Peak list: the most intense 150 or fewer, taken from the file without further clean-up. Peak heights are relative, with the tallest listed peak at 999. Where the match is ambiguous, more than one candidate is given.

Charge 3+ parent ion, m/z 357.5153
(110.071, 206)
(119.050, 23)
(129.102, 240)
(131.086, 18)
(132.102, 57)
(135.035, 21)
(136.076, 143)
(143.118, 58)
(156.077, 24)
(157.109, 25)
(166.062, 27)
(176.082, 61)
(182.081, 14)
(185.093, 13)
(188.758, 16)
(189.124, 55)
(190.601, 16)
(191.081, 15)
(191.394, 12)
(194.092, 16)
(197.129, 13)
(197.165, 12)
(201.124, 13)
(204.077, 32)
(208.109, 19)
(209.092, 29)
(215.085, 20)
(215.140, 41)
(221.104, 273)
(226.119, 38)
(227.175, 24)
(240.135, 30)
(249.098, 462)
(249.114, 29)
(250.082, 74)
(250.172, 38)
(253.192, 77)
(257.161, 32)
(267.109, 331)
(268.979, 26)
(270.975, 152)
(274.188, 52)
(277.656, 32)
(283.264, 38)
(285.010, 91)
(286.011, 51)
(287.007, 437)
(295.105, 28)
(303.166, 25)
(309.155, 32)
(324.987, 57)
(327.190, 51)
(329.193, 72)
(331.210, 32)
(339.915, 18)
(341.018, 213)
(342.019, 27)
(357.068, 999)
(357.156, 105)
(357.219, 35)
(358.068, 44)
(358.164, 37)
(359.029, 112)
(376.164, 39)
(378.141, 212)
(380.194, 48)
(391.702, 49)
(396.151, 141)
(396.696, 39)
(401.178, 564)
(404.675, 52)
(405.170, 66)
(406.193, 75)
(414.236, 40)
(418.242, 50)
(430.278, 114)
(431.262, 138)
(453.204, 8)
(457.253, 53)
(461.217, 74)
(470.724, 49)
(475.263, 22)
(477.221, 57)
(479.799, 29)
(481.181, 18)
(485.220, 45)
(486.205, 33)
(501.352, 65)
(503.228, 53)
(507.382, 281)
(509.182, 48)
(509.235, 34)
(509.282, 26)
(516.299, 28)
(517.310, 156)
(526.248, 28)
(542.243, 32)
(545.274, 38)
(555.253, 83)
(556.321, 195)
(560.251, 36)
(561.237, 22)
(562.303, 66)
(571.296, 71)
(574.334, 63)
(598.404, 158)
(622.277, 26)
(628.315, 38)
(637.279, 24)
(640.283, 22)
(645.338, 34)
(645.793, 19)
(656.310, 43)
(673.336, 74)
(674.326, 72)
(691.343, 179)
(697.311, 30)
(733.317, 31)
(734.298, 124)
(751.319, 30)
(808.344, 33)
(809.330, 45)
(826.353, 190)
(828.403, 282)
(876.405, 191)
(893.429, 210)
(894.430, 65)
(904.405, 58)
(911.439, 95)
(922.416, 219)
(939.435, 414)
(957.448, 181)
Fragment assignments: [(939.435, "b8+"), (828.403, "y7+"), (922.416, "b8-NH3+"), (378.141, "internal EHE-H2O"), (110.071, "Imm-H"), (957.448, "y8+"), (691.343, "y6+"), (396.151, "internal EHE"), (431.262, "y4+"), (911.439, "a8+"), (406.193, "y7-NH3++"), (673.336, "y6-H2O+"), (461.217, "b8-H2O++"), (562.303, "y5+"), (132.102, "y1+"), (189.124, "y2+"), (503.228, "internal EMKN"), (380.194, "b3+"), (215.140, "a2+"), (414.236, "y4-NH3+"), (545.274, "y5-NH3+"), (509.235, "b4+"), (526.248, "internal HEMK"), (303.166, "y3+"), (640.283, "b5+"), (190.601, "b3++")]
Peptide call: IEHEMKNGI (prob. 99%)
Modifications: none
Calculated monoisotopic mass: 1069.5226 Da
Share of listed intensity explained: 24%
Cleavages seen: 8 of 8
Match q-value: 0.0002
Species: Homo sapiens
Neutral mass: 1069.524 Da
Residues the ladder does not order: none
Likely co-fragmented peptide: REDPGSGVRV (3+, m/z 357.86): y2+ 274.188, b3+ 401.178, y4+ 430.278, y5+ 517.310, b5+ 555.253, y6+ 574.334

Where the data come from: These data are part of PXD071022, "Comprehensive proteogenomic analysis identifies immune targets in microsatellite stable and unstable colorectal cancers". Taxonomy: Homo sapiens. Sample preparation did not include digestion with a protease. Measured on Orbitrap Ascend.